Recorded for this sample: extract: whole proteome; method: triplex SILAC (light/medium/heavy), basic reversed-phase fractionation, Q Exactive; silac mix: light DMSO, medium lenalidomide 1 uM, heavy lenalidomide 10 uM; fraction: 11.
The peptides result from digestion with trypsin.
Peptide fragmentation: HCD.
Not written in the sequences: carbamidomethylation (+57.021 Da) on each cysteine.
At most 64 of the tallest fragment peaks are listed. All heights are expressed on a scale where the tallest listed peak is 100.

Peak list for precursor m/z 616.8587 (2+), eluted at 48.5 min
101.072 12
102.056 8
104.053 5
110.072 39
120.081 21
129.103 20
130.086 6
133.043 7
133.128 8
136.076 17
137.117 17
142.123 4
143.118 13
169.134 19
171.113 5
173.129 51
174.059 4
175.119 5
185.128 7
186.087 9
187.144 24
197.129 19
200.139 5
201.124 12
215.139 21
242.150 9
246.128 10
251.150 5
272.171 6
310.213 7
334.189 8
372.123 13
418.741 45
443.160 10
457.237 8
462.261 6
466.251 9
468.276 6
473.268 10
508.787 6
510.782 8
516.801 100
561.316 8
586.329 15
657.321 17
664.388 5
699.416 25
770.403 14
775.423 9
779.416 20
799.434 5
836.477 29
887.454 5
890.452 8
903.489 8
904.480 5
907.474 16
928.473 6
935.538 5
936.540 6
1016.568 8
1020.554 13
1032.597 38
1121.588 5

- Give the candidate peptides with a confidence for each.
  SIPVHLNSLPR (confidence 99%)

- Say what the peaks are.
  175.119 y1; 272.171 y2; 586.329 y5; 699.416 y6; 836.477 y7; 418.741 y7^2; 935.538 y8; 468.276 y8^2; 1032.597 y9; 516.801 y9^2; 201.124 b2; 173.129 a2; 169.134 int. PV-28; 197.129 int. PV; 251.150 int. HL; 310.213 int. IPV; 334.189 int. PVH; 561.316 int. PVHLN; 110.072 imm. H; 936.540 y8 M+1

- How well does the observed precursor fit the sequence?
  Against the calculated m/z of 616.8591, the error is -0.7 ppm.

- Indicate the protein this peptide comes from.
  Lysine-specific demethylase 5B (KDM5B, Q9UGL1), residues 1048 to 1058.